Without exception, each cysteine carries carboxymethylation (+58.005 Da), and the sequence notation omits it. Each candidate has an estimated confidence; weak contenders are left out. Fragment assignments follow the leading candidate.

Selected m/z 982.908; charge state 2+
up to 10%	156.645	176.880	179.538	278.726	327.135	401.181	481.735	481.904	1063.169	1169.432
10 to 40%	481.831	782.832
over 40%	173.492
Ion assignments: [(1169.432, "y10"), (782.832, "y14^2"), (401.181, "b5")]
Suggested sequence: SGAGQPLGQAAEESNCCAR
ID confidence: toss-up
Runners-up: -
Neutral mass: 1963.801 Da

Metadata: In terms of species, the sample is from Homo sapiens. Doxycycline-induced BirA-Rho GTPase, 50 uM biotin 16 h, RIPA lysis, streptavidin pulldown, gel stacking band, trypsin digestion, nanoLC 3 h gradient, Orbitrap Fusion HCD, Mascot search. Sample conditions: material: immortalized podocytes, streptavidin pulldown; treatment: BioID bait Rac1; genotype: wild type. Cleaved with trypsin. Mass spectrometer: Orbitrap Fusion.